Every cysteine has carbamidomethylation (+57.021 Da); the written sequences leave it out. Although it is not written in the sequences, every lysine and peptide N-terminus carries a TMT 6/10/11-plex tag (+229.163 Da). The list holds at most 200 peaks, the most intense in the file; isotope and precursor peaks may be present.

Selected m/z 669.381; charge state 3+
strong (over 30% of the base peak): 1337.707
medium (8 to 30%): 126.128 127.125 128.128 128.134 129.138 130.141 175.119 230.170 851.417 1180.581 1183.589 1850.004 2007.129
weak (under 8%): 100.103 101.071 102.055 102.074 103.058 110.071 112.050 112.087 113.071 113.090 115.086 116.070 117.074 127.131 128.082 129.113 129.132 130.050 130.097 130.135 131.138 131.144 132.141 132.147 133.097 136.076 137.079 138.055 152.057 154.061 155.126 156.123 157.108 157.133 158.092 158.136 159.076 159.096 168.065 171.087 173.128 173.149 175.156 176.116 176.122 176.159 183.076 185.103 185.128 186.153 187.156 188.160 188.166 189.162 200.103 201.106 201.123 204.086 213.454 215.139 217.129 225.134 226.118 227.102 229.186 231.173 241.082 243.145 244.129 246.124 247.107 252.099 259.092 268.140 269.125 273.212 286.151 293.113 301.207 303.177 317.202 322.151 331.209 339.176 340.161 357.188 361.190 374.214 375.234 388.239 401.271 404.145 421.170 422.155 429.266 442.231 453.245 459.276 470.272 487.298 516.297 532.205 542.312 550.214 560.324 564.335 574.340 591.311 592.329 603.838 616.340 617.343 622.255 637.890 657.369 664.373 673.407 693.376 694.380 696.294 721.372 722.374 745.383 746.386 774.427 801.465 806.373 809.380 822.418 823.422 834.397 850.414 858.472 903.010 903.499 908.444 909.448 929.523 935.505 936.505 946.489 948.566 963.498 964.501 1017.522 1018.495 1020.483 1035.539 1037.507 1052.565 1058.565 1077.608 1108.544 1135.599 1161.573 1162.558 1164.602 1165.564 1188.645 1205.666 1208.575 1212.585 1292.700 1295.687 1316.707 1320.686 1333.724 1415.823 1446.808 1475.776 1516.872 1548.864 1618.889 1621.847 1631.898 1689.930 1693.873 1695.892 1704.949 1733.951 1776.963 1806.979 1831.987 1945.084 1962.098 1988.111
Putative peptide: SAATLQQEKTDTVR
Est. probability: 60%
Other possibilities: another sequence or form, probability 40%
Observed mass: 2005.121 Da
Explained peaks: 101.07: Q immonium; 102.06: E immonium; 102.07: Q immonium M+1; 103.06: E immonium M+1; 112.09: R-NH3 immonium; 113.09: R-NH3 immonium M+1; 126.13: reporter; 127.13: reporter; 127.13: reporter; 128.13: reporter; 128.13: reporter; 129.11: R immonium; 129.13: reporter; 129.14: reporter; 130.14: reporter; 130.14: reporter; 131.14: reporter; 131.14: reporter; 132.14: reporter M+1; 132.15: reporter M+1; 157.11: y1-H2O; 158.09: y1-NH3; 159.10: y1-NH3 M+1; 175.12: y1; 176.12: y1 M+1; 230.17: cleaved tag; 231.17: cleaved tag M+1; 317.20: b1; 375.23: y3; 388.24: b2; 459.28: b3; 542.31: b4-H2O; 560.32: b4; 591.31: y5; 673.41: b5; 774.43: y11²⁺; 801.47: b6; 929.52: b7; 948.57: y6; 1058.57: b8; 1077.61: y7; 1188.65: y8-NH3; 1205.67: y8; 1316.71: y9-NH3; 1333.72: y9; 1415.82: b9; 1446.81: y10; 1516.87: b10; 1618.89: y12; 1631.90: b11; 1689.93: y13

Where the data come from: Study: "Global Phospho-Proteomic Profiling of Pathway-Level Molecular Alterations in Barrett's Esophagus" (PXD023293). In terms of species, the sample is from Homo sapiens. Sample details: material: esophageal biopsy; multiplexed: Barrett's esophagus, paired adjacent normal and non-Barrett's control biopsies. Proteolytic enzyme: trypsin. Spectra from Q Exactive HF-X. Fragment m/z values are singly charged equivalents where a charge could be assigned, and as recorded otherwise.